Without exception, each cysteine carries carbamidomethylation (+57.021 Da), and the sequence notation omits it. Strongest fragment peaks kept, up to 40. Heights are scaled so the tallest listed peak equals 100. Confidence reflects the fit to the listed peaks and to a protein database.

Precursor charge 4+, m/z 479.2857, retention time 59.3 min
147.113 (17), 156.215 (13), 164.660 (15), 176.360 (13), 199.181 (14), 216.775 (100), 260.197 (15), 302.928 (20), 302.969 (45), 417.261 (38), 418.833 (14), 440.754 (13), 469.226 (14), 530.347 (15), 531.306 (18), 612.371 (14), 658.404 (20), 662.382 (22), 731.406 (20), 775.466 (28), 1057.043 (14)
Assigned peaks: 147.113 y1; 260.197 y2; 417.261 b3; 530.347 b4; 658.404 b5; 612.371 y5-17
Leading candidate: RLFIQKEEQLQQILK [high, 90%]
Mass error: +2.0 ppm
Share of listed intensity explained: 25%
Bond coverage: 5 of 14
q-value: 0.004

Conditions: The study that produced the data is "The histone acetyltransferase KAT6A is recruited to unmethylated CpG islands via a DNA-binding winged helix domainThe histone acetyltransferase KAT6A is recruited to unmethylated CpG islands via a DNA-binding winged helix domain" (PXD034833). Species: Homo sapiens. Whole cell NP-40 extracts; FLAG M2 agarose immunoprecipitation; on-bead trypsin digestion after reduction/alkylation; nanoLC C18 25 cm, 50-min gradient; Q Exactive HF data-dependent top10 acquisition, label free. The sample: strain: HEK293; material: cells; extract: FLAG immunoprecipitation. The peptides result from digestion with trypsin. Spectra from Q Exactive HF, fragmentation method HCD.